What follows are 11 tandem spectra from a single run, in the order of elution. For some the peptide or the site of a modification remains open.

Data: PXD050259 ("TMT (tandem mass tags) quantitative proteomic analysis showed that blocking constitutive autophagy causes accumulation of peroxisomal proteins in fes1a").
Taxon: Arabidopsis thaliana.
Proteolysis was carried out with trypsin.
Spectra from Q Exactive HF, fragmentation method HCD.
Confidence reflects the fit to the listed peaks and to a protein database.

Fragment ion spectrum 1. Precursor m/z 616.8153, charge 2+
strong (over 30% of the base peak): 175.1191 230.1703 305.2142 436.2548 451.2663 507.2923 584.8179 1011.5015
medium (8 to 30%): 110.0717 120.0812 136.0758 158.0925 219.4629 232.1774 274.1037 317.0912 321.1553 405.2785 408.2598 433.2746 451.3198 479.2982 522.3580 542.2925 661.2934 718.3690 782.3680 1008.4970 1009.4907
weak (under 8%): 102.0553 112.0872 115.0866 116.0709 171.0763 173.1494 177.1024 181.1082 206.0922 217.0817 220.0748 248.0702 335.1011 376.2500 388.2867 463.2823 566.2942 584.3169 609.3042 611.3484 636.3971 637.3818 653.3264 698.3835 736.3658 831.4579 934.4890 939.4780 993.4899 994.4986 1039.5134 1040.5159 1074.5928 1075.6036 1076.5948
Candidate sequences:
1. (+304.21)-QM(+15.99)SDIYR 85%
Monoisotopic mass: 1231.6192 Da; Precursor mass error: -2.5 ppm; Explained intensity: 37%; Bond coverage: 5 of 6; Residues whose order the peaks leave open: I5-Y6
Annotation: 112.0872 Imm-R-NH3, 136.0758 Imm-Y, 158.0925 y1-NH3, 175.1191 y1, 305.2142 tag ion, 321.1553 y2-NH3, 405.2785 a1, 433.2746 b1, 451.2663 y3, 566.2942 y4, 584.8179 precursor-CH4SO^2, 653.3264 y5, 718.3690 b4-CH4SO, 736.3658 y6-CH4SO, 782.3680 b4, 831.4579 b5-CH4SO

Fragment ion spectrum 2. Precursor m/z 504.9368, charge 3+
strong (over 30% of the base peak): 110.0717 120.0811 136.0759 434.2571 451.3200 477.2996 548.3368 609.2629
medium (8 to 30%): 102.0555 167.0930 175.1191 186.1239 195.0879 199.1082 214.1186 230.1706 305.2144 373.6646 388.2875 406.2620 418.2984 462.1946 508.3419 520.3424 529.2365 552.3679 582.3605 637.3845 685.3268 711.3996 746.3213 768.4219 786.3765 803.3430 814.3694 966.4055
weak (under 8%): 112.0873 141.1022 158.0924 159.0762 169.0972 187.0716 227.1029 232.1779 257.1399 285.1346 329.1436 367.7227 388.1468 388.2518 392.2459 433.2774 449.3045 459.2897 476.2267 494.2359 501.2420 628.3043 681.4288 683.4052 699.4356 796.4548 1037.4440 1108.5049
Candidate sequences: not identified

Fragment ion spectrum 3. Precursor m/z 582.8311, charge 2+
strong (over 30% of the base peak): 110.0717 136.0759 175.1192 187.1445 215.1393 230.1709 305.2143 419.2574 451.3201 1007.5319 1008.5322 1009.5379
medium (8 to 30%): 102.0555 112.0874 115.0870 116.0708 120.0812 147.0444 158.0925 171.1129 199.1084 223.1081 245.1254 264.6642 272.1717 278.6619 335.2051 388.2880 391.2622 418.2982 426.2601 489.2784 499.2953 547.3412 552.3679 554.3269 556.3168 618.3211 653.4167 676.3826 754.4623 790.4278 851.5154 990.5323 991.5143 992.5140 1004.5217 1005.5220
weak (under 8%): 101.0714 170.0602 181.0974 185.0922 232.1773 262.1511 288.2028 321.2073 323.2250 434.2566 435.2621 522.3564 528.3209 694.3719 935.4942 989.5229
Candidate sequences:
1. (+304.21)-IEENISR 80%
Annotation: 102.0555 Imm-E, 112.0874 Imm-R-NH3, 158.0925 y1-NH3, 175.1192 y1, 245.1254 y2-NH3, 262.1511 y2, 305.2143 tag ion, 418.2982 b1, 489.2784 y4, 547.3412 b2, 618.3211 y5, 676.3826 b3, 790.4278 b4

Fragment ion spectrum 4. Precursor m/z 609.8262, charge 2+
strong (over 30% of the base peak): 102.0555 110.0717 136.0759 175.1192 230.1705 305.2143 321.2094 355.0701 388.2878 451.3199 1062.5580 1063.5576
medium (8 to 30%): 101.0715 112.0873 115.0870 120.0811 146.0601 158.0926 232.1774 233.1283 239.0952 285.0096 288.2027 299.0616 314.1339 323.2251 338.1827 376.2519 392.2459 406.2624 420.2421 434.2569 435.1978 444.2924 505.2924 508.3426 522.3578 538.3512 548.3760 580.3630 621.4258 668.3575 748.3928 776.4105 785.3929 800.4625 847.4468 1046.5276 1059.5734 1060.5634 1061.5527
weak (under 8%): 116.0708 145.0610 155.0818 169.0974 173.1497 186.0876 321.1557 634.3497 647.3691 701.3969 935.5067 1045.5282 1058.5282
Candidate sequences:
1. (+304.21)-EAYVNYR 55%
Annotation: 102.0555 Imm-E, 112.0873 Imm-R-NH3, 136.0759 Imm-Y, 158.0926 y1-NH3, 175.1192 y1, 305.2143 tag ion, 321.1557 y2-NH3, 338.1827 y2, 406.2624 a1, 434.2569 b1, 435.1978 y3-NH3, 505.2924 b2, 668.3575 b3, 785.3929 y6

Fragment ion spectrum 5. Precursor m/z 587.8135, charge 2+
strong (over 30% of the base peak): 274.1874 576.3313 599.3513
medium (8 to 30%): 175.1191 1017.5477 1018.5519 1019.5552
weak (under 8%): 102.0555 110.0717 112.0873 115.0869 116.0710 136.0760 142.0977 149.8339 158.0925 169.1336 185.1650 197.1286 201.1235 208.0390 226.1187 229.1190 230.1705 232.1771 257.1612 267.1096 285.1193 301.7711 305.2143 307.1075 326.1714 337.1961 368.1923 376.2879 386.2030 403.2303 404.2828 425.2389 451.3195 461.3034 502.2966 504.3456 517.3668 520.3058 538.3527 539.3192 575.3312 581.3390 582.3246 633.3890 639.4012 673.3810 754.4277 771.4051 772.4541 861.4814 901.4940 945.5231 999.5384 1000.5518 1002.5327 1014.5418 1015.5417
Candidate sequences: unknown
A peptide near this m/z would explain some peaks: (+304.21)-VGDPVEVR (2+), giving 175.1191 y1, 274.1874 y2, 403.2303 y3, 461.3034 b2, 502.2966 y4, 576.3313 b3, 599.3513 y5, 673.3810 b4, 771.4051 y7, 772.4541 b5, 901.4940 b6

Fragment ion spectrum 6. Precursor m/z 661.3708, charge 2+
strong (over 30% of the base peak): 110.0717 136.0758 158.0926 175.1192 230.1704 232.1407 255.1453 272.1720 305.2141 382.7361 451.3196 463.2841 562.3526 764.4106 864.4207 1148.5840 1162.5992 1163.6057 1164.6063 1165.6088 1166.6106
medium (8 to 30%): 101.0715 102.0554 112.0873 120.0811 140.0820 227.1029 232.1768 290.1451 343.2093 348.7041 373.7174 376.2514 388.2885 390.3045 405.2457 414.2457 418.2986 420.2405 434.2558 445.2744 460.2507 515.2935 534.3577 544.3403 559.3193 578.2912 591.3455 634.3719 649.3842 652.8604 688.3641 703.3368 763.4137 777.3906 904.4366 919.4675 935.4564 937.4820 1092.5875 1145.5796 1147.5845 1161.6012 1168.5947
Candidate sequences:
1. (+304.21)-LSEESSIPR 85%
Monoisotopic mass: 1320.7210 Da; Precursor mass error: +4.6 ppm; Explained intensity: 27%; Bond coverage: 6 of 8; Residues whose order the peaks leave open: S2-E3
Annotation: 102.0554 Imm-E, 112.0873 Imm-R-NH3, 158.0926 y1-NH3, 175.1192 y1, 255.1453 y2-NH3, 272.1720 y2, 305.2141 tag ion, 390.3045 a1, 418.2986 b1, 559.3193 y5, 634.3719 b3, 652.8604 precursor-NH3^2, 688.3641 y6, 763.4137 b4, 904.4366 y8, 919.4675 b6-H2O, 937.4820 b6

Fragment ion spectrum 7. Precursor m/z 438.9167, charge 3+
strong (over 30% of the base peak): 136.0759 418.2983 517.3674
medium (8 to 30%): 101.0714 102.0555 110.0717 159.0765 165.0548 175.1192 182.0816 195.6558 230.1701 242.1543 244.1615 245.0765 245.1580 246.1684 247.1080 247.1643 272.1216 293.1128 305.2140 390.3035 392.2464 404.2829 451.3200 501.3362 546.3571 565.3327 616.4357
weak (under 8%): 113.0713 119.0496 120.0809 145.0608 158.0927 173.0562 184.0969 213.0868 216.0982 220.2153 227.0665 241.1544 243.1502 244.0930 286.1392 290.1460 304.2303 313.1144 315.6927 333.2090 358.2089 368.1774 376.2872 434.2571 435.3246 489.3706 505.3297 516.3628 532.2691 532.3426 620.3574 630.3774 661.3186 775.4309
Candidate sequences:
1. (+304.21)-LVHELEDR 75%
Annotation: 102.0555 Imm-E, 110.0717 Imm-H, 158.0927 y1-NH3, 175.1192 y1, 290.1460 y2, 305.2140 tag ion, 390.3035 a1, 418.2983 b1, 489.3706 a2, 517.3674 b2, 532.2691 y4, 661.3186 y5

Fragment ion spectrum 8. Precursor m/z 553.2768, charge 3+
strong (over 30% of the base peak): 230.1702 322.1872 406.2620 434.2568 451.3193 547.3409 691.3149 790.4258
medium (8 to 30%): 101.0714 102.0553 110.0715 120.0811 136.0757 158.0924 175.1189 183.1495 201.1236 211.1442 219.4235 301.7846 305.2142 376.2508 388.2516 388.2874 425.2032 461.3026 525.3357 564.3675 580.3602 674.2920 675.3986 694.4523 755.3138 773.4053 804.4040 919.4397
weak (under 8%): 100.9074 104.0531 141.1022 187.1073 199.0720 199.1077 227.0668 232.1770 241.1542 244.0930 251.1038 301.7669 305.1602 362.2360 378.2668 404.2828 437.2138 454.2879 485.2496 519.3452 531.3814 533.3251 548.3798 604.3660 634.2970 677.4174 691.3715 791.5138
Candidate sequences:
1. (+304.21)-ELQDIGNM(+15.99)DFR 95%
Monoisotopic mass: 1656.8102 Da; Precursor mass error: -1.0 ppm; Explained intensity: 55%; Bond coverage: 8 of 10; Residues whose order the peaks leave open: G6-M8
Annotation: 101.0714 Imm-Q, 102.0553 Imm-E, 104.0531 Imm-M, 120.0811 Imm-F, 158.0924 y1-NH3, 175.1189 y1, 244.0930 internal QD, 305.1602 y2-NH3, 305.2142 tag ion, 322.1872 y2, 406.2620 a1, 434.2568 b1, 437.2138 y3, 519.3452 a2, 547.3409 b2, 634.2970 y5-CH4SO, 675.3986 b3, 691.3149 y6-CH4SO, 755.3138 y6, 773.4053 b4-NH3, 790.4258 b4, 804.4040 y7-CH4SO

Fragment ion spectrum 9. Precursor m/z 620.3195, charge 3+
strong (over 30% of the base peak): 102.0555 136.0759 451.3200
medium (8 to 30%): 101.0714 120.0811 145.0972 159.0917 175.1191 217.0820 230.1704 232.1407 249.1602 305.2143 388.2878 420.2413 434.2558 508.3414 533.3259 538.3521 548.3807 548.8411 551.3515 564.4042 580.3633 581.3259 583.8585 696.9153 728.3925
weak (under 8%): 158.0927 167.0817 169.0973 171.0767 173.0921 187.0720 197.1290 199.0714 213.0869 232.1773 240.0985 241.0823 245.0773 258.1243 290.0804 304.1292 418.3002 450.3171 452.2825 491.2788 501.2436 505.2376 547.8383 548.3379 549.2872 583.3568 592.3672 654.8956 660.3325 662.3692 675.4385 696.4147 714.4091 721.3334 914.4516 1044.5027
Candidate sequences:
1. (+304.21)-FVYTPSEAAEEGVR 40%
Annotation: 102.0555 Imm-E, 120.0811 Imm-F, 136.0759 Imm-Y, 158.0927 y1-NH3, 175.1191 y1, 305.2143 tag ion, 452.2825 b1, 551.3515 b2, 660.3325 y6, 714.4091 b3, 1044.5027 y10

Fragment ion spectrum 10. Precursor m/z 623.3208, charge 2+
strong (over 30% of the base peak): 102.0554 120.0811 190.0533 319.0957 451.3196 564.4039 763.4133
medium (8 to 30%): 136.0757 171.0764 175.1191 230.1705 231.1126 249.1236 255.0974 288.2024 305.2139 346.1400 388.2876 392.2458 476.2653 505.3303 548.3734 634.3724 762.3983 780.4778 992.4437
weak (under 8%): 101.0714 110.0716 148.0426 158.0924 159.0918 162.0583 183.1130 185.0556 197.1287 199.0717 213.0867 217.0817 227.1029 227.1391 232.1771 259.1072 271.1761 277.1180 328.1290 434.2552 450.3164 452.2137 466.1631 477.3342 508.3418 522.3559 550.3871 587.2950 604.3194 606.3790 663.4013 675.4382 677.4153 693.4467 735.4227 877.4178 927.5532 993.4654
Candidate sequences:
1. (+42.01)-M(+15.99)EFSELK(+304.21) 90%
Monoisotopic mass: 1244.6283 Da; Precursor mass error: -1.0 ppm; Explained intensity: 47%; Bond coverage: 6 of 6; Residues whose order the peaks leave open: none
Annotation: 102.0554 Imm-E, 120.0811 Imm-F, 162.0583 a1, 190.0533 b1, 255.0974 b2-CH4SO, 305.2139 tag ion, 319.0957 b2, 451.3196 y1, 466.1631 b3, 564.4039 y2, 675.4382 y3-H2O, 693.4467 y3, 780.4778 y4, 927.5532 y5

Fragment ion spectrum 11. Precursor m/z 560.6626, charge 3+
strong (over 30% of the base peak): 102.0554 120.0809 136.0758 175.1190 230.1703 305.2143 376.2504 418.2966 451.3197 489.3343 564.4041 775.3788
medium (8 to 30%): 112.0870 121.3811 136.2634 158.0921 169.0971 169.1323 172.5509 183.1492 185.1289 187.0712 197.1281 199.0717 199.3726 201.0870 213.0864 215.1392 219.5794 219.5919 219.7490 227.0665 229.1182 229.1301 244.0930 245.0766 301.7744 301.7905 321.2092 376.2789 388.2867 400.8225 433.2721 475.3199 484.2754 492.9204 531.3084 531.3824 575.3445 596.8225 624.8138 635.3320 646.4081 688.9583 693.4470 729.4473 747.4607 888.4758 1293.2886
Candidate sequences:
1. (+304.21)-PEEDLVELK(+304.21) 90%
Monoisotopic mass: 1678.9638 Da; Precursor mass error: +1.3 ppm; Explained intensity: 27%; Bond coverage: 5 of 8; Residues whose order the peaks leave open: P1-E2, E3-D4, L5-V6
Annotation: 102.0554 Imm-E, 305.2143 tag ion, 451.3197 y1, 531.3084 b2, 564.4041 y2, 693.4470 y3, 775.3788 b4